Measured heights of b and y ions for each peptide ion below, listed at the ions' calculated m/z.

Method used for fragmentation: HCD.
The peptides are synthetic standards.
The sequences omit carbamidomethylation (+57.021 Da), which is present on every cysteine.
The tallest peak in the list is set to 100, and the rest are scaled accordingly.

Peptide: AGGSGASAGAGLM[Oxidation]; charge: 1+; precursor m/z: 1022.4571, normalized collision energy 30
166.053	100	y1
279.137	61	y2
401.178	29	b6
464.217	89	y5
559.247	61	b8
622.286	33	y7
687.306	44	b10
744.327	52	b11
857.411	40	b12

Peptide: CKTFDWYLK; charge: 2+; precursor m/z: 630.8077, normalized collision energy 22
147.113	28	y1
260.197	20	y2
289.133	56	b2
390.181	20	b3
423.260	9	y3
501.213	6	b7²⁺
537.249	6	b4
550.792	9	y8²⁺
557.755	6	b8²⁺
609.340	65	y4
652.276	63	b5
724.366	9	y5
838.355	6	b6
871.435	22	y6
972.483	100	y7
1001.419	19	b7
1100.578	2	y8
1114.503	24	b8

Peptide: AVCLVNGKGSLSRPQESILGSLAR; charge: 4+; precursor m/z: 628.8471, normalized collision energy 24
171.113	13	b2
308.692	3	y6²⁺
331.143	7	b3
444.228	1	b4
446.272	1	y4
503.294	13	y5
543.296	1	b5
595.309	3	b17³⁺
616.378	8	y6
619.350	4	y18³⁺
657.364	7	y19³⁺
690.387	14	y20³⁺
707.394	3	y13²⁺
728.082	21	y21³⁺
763.936	1	y14²⁺
781.425	100	y22³⁺
814.448	3	y23³⁺
835.963	4	y16²⁺
892.460	4	b17²⁺
949.002	7	b18²⁺

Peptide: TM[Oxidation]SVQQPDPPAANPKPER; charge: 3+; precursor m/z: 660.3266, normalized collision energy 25
175.119	1	y1
249.090	17	b2
336.122	6	b3
401.214	3	y3
435.191	11	b4
490.270	1	y9²⁺
538.796	100	y10²⁺
563.249	8	b5
596.309	3	y11²⁺
626.362	3	y5
644.836	81	y12²⁺
691.308	17	b6
708.865	13	y13²⁺
740.405	2	y6
772.894	22	y14²⁺
822.429	7	y15²⁺
865.945	25	y16²⁺
903.388	4	b8
979.532	3	y9
1076.585	14	y10
1288.664	4	y12

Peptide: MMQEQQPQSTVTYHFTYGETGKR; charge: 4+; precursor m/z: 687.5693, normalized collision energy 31
175.119	16	y1
263.088	14	b2
360.235	3	y3
391.147	30	b3
461.283	11	y4
487.237	3	y12³⁺
520.189	23	b4
529.767	4	y9²⁺
598.296	32	y10²⁺
647.347	25	y6
648.248	18	b5
657.990	46	y17³⁺
679.828	22	y11²⁺
730.352	39	y12²⁺
776.307	28	b6
779.886	22	y13²⁺
810.410	19	y7
830.410	36	y14²⁺
873.926	100	y15²⁺
911.458	41	y8
937.955	15	y16²⁺
986.482	91	y17²⁺
1050.511	4	y18²⁺
1058.526	40	y9
1195.585	26	y10
1358.649	10	y11
1459.696	8	y12

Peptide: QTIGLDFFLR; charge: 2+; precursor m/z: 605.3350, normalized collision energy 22
175.119	13	y1
230.114	33	b2
288.203	11	y2
343.198	9	b3
400.219	4	b4
434.240	5	y7²⁺
435.271	16	y3
490.782	26	y8²⁺
513.303	4	b5
541.306	2	y9²⁺
582.340	31	y4
628.330	2	b6
697.367	100	y5
810.451	17	y6
867.472	78	y7
980.556	41	y8
1081.604	3	y9

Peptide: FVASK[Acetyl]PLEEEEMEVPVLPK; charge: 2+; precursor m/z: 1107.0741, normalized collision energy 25
244.166	20	y2
247.144	8	b2
318.181	9	b3
357.250	10	y3
405.213	3	b4
553.371	59	y5
575.319	22	b5
652.439	7	y6
781.482	3	y7
819.918	24	y14²⁺
904.971	14	y15²⁺
912.522	7	y8
948.487	3	y16²⁺
984.006	7	y17²⁺
1041.565	6	y9
1170.608	8	y10
1299.650	13	y11
1301.626	2	b11
1428.693	5	y12
1541.777	2	y13
1561.709	2	b13
1638.829	100	y14
1660.777	7	b14

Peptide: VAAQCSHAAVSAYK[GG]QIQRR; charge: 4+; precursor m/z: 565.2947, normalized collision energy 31
171.113	21	b2
175.119	3	y1
242.150	2	b3
547.969	5	y13³⁺
576.980	3	y14³⁺
630.323	19	y15³⁺
632.349	7	y9²⁺
673.010	13	y16³⁺
681.884	5	y10²⁺
696.689	100	y17³⁺
717.402	15	y11²⁺
720.368	97	y18³⁺
752.921	21	y12²⁺
821.450	14	y13²⁺
864.966	20	y14²⁺
896.404	1	b9
944.982	25	y15²⁺
1009.011	3	y16²⁺

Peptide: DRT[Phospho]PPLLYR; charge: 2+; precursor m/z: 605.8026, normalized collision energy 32
175.119	13	y1
272.135	5	b2
379.732	2	y6²⁺
451.266	2	y3
453.149	35	b3
548.289	32	y8²⁺
564.350	2	y4
661.403	5	y5
758.456	100	y6
760.339	1	b6
873.423	3	b7
1036.486	1	b8

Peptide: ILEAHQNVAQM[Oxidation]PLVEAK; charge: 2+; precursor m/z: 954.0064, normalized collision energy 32
147.113	26	y1
218.150	70	y2
227.175	27	b2
347.193	55	y3
356.218	20	b3
427.255	11	b4
446.261	44	y4
453.246	5	b8²⁺
488.764	4	b9²⁺
552.793	23	b10²⁺
559.345	6	y5
564.314	47	b5
626.311	55	b11²⁺
656.398	100	y6
674.838	8	b12²⁺
692.373	53	b6
731.380	8	b13²⁺
740.882	30	y13²⁺
776.401	12	y14²⁺
780.914	4	b14²⁺
803.433	21	y7
806.416	38	b7
840.922	9	y15²⁺
845.435	2	b15²⁺
897.464	7	y16²⁺
905.484	63	b8
931.492	10	y8
976.521	45	b9
1002.529	31	y9
1101.597	11	y10
1104.580	51	b10
1215.640	27	y11
1251.615	52	b11
1343.699	20	y12
1461.752	7	b13
1480.758	11	y13
1551.795	4	y14
1560.820	11	b14
1689.863	5	b15
1760.900	2	b16